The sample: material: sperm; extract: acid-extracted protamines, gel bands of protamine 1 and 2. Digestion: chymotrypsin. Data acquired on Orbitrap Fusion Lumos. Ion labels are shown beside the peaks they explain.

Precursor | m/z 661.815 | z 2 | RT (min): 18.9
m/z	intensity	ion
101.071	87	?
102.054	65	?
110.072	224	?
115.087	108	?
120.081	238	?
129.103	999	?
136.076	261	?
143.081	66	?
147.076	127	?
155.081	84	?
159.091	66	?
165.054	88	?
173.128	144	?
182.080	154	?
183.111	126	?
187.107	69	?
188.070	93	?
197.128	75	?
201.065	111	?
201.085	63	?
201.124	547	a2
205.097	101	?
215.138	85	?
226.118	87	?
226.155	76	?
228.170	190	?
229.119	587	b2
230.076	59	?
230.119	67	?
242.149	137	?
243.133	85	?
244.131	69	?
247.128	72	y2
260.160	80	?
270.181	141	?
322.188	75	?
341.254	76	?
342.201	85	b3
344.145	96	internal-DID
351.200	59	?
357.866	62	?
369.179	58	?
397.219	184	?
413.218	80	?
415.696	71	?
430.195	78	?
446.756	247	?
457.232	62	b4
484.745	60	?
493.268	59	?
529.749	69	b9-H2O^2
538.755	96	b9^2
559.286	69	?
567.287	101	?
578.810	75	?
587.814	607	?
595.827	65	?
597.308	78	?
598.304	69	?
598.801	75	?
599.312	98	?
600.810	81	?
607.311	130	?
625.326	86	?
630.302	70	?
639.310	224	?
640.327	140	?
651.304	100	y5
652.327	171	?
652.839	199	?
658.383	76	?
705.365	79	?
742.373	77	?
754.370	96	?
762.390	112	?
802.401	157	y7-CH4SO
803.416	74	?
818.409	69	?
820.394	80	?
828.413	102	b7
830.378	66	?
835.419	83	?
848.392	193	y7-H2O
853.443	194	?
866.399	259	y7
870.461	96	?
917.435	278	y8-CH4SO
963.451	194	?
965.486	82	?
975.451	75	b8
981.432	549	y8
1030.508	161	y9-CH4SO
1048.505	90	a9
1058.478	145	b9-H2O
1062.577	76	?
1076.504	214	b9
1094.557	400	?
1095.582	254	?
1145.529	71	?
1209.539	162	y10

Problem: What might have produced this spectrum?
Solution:
  LDIDNTRM[Oxidation]TLD [0.99]